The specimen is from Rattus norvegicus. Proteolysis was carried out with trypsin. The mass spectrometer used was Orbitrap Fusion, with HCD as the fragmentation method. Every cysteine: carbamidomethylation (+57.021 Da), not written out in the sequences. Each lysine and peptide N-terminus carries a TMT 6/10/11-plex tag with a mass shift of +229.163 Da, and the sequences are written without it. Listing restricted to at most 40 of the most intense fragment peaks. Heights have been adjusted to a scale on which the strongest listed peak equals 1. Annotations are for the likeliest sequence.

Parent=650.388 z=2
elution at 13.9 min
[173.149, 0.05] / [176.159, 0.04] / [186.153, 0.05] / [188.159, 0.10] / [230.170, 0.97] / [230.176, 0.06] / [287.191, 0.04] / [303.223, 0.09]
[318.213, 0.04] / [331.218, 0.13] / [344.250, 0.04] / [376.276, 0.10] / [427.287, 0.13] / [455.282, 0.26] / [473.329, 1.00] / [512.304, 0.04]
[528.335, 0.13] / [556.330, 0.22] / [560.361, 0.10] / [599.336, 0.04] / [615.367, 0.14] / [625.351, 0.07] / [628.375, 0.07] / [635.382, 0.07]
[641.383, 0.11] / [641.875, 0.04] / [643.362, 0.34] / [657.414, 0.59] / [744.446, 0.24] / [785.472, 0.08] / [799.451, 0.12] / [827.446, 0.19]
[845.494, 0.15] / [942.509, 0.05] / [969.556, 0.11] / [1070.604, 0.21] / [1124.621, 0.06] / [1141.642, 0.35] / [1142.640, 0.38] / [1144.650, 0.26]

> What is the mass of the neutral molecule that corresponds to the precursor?
With 1.00728 as the proton mass, (m/z − 1.00728) × 2 = 1298.761 Da.

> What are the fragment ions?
{"y1 +K": 376.28, "y2 +P": 473.33, "y3 +S": 560.36, "y4 +P": 657.41, "y5 +S": 744.45, "y6 +T": 845.49, "b2 +PQ": 455.28, "b3 +T": 556.33, "b4 +S": 643.36, "b6 +PS": 827.45, "b4-H2O": 625.35, "a2": 427.29, "a3": 528.34, "a4": 615.37, "a6": 799.45, "precursor-H2O 2+": 641.38, "precursor-NH3 2+": 641.88, "whole tag": 230.17}

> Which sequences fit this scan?
PQTSPSPK
ID confidence: highly likely
Also possible: TPSPSQPK - less likely

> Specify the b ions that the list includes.
b2, b3, b4 and b6.

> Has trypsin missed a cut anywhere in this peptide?
None present.

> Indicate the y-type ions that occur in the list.
y1, y2, y3, y4, y5 and y6.

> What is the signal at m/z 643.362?
m/z 643.362 represents b4, namely the first 4 residues (PQTS), charge 1+.